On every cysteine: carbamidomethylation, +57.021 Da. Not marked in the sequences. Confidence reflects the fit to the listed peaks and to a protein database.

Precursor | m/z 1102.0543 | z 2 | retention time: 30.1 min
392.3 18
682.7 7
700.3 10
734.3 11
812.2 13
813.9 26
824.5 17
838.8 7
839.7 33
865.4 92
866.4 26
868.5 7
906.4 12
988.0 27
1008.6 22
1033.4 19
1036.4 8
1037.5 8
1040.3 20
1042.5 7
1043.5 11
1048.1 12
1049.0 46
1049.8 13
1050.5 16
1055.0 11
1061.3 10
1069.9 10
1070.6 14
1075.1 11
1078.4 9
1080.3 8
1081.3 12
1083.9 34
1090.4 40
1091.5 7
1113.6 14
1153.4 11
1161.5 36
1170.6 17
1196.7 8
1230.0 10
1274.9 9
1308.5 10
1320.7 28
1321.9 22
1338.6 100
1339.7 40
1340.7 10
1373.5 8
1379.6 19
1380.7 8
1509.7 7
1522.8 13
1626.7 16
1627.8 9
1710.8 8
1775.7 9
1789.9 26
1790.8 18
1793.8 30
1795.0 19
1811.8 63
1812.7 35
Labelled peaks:
392.3  y3
865.4  y8
1033.4  y10
1090.4  y11
1161.5  y12
1308.5  y13
1379.6  y14
1789.9  y18
988.0  y20^2+
824.5  b8
1042.5  b10
1113.6  b11
1170.6  b12
1338.6  b14
1522.8  b16
1710.8  b18
1811.8  b19
906.4  b19^2+
1036.4  b21^2+
1153.4  b12-NH3
1320.7  b14-H2O
1793.8  b19-H2O
866.4  y8 iso1
1091.5  y11 iso1
1321.9  b14-H2O iso1
1339.7  b14 iso1
1380.7  y14 iso1
1790.8  y18 iso1
1795.0  b19-H2O iso1
1812.7  b19 iso1
Candidate: EVGKPALEAM[+15.9949]AGPAPSSTTPYI (near certain)
Formula: C97H155N23O33S; Calculated monoisotopic mass: 2202.0878 Da; Error: +2.8 ppm; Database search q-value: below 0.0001; Protein match: Microcompartment protein PduB (pduB, A0A0U3E083); Protein positions: 240-261; Species: Eubacterium limosum; Neutral mass: 2202.094 Da

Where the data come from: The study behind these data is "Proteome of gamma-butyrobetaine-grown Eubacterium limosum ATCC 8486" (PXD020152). Species: Eubacterium limosum. The sample: strain: ATCC 8486; genome: CP019962.1; material: cells; treatment: gamma-butyrobetaine as growth substrate; dose: 50 mM; medium: defined anaerobic low salt medium. Peptides were produced with trypsin as the protease. Mass spectrometer used: Orbitrap Fusion. The fragment scans are low resolution (about ±0.5 m/z).